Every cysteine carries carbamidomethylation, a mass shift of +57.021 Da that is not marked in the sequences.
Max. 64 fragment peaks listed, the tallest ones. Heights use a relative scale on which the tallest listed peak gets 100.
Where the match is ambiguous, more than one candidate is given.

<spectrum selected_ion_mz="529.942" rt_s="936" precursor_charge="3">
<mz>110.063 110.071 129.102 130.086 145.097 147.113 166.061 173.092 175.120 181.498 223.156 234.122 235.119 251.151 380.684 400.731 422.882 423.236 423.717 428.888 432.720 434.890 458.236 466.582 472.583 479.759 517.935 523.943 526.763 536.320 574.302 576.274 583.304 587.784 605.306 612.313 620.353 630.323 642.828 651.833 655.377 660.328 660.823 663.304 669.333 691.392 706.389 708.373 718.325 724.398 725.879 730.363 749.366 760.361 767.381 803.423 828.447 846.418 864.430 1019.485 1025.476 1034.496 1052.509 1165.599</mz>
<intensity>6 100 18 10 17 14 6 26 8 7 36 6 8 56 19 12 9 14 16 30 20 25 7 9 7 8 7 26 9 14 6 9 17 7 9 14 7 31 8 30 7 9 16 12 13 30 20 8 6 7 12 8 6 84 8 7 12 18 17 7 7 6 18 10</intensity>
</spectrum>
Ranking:
#1 HLQLAGAHPSSQGER (90%)
Modifications: none
Formula: C66H106N24O22
Calculated mass: 1586.7914 Da
Matched intensity: 44%
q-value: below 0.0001
Species: Toxoplasma gondii
Precursor neutral mass: 1586.804 Da
Residues whose order the peaks leave open: L4-A5, S11-G13
Labelled peaks: 175.12 (y1+); 576.27 (y5+); 663.30 (y6+); 760.36 (y7+); 380.68 (y7++); 1025.48 (y10+); 605.31 (y12++); 669.33 (y13++); 725.88 (y14++); 251.15 (b2+); 620.35 (b6+); 691.39 (b7+); 828.45 (b8+); 642.83 (b13++); 660.33 (y13-H2O++); 660.82 (y13-NH3++); 223.16 (a2+); 235.12 (int HP); 110.07 (H immonium)
Another precursor seems to contribute: TAIHLSTPHTASSHK/3 at m/z 529.94, with 147.11 (y1+); 173.09 (b2+); 423.24 (b4+); 458.24 (y4+); 536.32 (b5+); 630.32 (y6+); 724.40 (b7+); 767.38 (y7+); 864.43 (y8+); 1052.51 (y10+); 1165.60 (y11+)

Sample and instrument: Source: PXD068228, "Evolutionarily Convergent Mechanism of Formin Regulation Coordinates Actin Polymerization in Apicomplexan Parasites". Derived from Toxoplasma gondii ME49. Conditions of this sample: strain: ME49; extract: in-gel tryptic digest. The enzyme used for digestion was trypsin. The instrument was Orbitrap Eclipse.